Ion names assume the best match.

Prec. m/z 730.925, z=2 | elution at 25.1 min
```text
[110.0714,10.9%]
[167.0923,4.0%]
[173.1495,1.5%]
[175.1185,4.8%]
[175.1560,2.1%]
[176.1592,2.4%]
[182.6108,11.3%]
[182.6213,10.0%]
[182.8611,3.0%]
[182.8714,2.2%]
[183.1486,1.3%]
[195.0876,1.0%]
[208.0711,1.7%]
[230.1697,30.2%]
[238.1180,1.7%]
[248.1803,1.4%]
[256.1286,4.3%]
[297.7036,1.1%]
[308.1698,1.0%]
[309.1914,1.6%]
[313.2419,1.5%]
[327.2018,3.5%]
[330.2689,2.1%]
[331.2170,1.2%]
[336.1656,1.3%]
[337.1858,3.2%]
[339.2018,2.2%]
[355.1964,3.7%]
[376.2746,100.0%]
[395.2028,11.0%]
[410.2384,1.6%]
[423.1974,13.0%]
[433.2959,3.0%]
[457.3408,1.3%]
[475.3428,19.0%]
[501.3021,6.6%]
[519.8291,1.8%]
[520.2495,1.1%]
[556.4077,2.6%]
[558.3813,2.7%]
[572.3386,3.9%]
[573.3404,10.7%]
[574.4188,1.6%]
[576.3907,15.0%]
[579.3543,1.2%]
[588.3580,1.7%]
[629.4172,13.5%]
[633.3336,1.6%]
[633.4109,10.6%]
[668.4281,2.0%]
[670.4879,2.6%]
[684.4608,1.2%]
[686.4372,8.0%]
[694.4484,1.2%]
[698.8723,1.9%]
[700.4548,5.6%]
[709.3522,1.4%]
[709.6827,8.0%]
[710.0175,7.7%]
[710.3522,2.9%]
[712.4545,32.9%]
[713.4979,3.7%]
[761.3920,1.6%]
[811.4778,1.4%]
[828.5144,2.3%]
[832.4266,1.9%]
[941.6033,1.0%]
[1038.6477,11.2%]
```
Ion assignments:
H immonium	110.07
whole tag	230.17
internal-LGH	308.17
internal-PIQ	339.20
y1	376.27
a4	395.20
internal-PIQA	410.24
b4	423.20
y2	433.30
y8^2	519.83
b5	520.25
y9^2	588.36
y4	629.42
b6	633.33
y5	700.45
b7	761.39
y6-NH3	811.48
y6	828.51
b8	832.43
y7	941.60
y8	1038.65
Plausible peptides:
1) DLGHPIQAPVGK[+229.1629], near certain, 99%
Formula: C63[13C]4H110N17[15N]O18 | Matched intensity: 50% | Backbone bonds with an ion: 8 of 11 | Protein match: ATP synthase subunit beta (atpD, A0A6P1ZNR4) | Protein positions: 77-88 | Organism: Oceanidesulfovibrio marinus | Residues whose order the peaks leave open: D1-G3, P9-V10

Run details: The sample is from Oceanidesulfovibrio marinus. Conditions of this sample: run type: fraction series; strain: CS1; material: cells. Proteins were proteolysed with trypsin. Tandem mass spectra were obtained on Q Exactive Plus by means of HCD fragmentation.